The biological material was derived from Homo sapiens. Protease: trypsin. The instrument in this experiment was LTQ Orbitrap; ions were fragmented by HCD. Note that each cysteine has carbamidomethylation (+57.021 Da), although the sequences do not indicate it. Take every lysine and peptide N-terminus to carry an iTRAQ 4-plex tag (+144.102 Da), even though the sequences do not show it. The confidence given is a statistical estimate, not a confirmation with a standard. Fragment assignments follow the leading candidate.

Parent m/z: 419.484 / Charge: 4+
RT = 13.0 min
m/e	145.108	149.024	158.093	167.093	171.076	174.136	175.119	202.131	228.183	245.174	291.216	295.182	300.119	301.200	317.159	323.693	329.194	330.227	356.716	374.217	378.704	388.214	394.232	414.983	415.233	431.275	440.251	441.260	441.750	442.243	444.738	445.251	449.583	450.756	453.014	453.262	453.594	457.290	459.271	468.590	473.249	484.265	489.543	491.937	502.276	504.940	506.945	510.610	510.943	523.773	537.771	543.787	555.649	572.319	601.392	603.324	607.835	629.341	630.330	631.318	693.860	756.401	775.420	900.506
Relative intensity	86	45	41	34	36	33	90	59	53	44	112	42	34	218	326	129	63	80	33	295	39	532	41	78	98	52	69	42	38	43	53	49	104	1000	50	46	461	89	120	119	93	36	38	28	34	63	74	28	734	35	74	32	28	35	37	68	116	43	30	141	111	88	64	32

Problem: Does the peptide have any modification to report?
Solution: Yes, it carries oxidation on P6.

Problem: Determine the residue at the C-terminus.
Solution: The residue is arginine (R).

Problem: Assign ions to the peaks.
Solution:
450.756,y7²⁺
388.214,b5²⁺
453.594,y10³⁺
317.159,b2
301.200,y4²⁺
323.693,b4²⁺
459.271,int. KGE
468.590,b10³⁺
449.583,b9³⁺
415.233,parent-NH3⁴⁺
473.249,b7²⁺
175.119,y1
145.108,tag ion
330.227,int. KG
414.983,parent-H2O⁴⁺
537.771,b8²⁺
775.420,b5
329.194,y3
202.131,b1
444.738,b6²⁺
445.251,int. DKG
629.341,int. P[Oxidation]GEKG
442.243,y7-NH3²⁺
441.260,int. KGE-H2O
295.182,b3²⁺
394.232,y6²⁺
158.093,y1-NH3
441.750,y7-H2O²⁺
601.392,y4
171.076,int. P[Oxidation]G
572.319,int. KGEP[Oxidation]
300.119,int. GEP[Oxidation]
174.136,a1
356.716,y5-H2O²⁺
543.787,y9²⁺
900.506,y7
491.937,y11³⁺

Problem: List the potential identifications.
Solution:
#1 GDKGEP[Oxidation]GEKGPR	90%

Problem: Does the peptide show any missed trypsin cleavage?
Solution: n = 2; after K3 and K9.

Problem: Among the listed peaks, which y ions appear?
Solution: y1, y3, y4, y6, y7, y9, y10 and y11.

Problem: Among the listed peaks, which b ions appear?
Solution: b1, b2, b3, b4, b5, b6, b7, b8, b9 and b10.